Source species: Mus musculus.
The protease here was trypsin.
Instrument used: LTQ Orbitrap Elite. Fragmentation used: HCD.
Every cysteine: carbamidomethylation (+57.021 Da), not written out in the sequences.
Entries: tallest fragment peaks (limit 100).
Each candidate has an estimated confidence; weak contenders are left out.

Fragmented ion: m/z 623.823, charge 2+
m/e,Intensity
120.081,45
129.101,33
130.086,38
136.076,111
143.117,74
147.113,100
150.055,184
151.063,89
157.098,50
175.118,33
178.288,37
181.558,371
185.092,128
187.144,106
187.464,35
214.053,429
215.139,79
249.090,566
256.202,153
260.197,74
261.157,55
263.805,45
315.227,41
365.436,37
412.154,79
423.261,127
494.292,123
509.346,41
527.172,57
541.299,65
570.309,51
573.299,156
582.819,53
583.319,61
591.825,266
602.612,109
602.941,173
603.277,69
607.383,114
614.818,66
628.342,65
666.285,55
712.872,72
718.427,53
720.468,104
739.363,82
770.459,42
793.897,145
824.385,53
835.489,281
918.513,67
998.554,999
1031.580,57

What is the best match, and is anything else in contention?
TM[Oxidation]YDLLAYIK
How sure: very high
Alternative assignments: n/a

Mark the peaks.
129.101 = y1-18; 130.086 = y1-17; 136.076 = imm Y; 147.113 = y1; 185.092 = b2-64; 249.090 = b2; 260.197 = y2; 412.154 = b3; 423.261 = y3; 494.292 = y4; 541.299 = y9-64^2+; 573.299 = y9^2+; 591.825 = parent-64^2+; 607.383 = y5; 614.818 = parent-18^2+; 720.468 = y6; 824.385 = b7; 835.489 = y7; 998.554 = y8